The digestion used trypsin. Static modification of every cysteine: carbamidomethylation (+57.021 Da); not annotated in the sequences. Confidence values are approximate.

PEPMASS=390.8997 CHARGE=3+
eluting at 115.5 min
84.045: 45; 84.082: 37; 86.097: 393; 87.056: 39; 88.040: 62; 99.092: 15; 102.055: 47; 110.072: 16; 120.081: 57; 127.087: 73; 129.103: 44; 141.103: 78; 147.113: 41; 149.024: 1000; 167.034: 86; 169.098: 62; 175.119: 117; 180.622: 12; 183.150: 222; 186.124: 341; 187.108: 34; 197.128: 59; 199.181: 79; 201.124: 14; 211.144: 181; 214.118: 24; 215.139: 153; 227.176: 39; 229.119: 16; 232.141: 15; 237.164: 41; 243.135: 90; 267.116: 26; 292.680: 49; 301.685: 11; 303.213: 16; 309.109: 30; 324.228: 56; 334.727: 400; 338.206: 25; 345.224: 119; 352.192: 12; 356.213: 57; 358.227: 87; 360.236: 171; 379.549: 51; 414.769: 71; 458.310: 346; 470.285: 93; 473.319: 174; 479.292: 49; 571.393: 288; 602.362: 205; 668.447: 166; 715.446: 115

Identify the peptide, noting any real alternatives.
NVELLELGKR
Match probability: 99%

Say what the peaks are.
  84.045 imm E-H2O
  84.082 imm K-NH3
  86.097 imm L/I
  87.056 a1
  102.055 imm E
  175.119 y1
  180.622 y3²⁺
  186.124 a2
  214.118 b2
  237.164 y4²⁺
  292.680 y5-H2O²⁺
  301.685 y5²⁺
  303.213 y2
  358.227 y6²⁺
  360.236 y3
  414.769 y7²⁺
  470.285 y8-H2O²⁺
  473.319 y4
  479.292 y8²⁺
  602.362 y5
  715.446 y6
Apparently also in the isolation window: IPLIIGR, 2+, precursor 391.27. Ions: b2 211.144, y2 232.141, b3 324.228, y3 345.224, y4 458.310, y5 571.393, y6 668.447